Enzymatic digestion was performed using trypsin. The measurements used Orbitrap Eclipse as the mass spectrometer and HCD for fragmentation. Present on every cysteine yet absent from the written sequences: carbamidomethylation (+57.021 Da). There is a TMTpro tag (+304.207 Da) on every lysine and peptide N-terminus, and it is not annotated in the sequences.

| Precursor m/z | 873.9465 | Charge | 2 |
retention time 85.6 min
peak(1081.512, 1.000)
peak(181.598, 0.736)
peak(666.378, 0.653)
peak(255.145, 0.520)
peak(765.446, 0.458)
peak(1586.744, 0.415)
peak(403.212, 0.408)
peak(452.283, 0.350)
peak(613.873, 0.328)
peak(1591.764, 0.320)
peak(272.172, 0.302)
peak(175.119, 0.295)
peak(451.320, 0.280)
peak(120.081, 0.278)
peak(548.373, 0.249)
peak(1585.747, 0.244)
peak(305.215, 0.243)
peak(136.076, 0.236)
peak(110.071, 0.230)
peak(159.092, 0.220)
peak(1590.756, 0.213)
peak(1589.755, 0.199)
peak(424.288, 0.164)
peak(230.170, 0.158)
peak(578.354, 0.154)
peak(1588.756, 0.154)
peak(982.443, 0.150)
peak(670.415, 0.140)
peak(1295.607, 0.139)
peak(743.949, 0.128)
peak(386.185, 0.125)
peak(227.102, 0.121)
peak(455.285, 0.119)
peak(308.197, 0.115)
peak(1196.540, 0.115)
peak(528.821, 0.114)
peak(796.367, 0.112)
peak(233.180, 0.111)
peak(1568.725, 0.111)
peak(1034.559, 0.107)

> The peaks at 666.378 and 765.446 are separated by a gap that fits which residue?
That is a gap of 99.068, so it matches valine (V) (residue mass 99.068).

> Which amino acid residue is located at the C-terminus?
R, that is, arginine.

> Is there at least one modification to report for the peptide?
No, none to report.

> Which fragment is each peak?
  175.119 y1 +R
  272.172 y2 +P
  403.212 y3 +M
  796.367 y6 +TYE
  982.443 y7 +W
  1081.512 y8 +V
  1196.540 y9 +D
  1295.607 y10 +V
  452.283 b1 +F
  666.378 b3 +VD
  765.446 b4 +V
  255.145 y2-NH3
  386.185 y3-NH3
  1034.559 b6-H2O
  424.288 a1
  120.081 immonium F
  136.076 immonium Y
  159.092 immonium W
  305.215 intact tag

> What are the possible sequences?
FVDVWTYEMPR, probability 99%

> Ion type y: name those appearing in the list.
y1, y2, y3, y6, y7, y8, y9 and y10.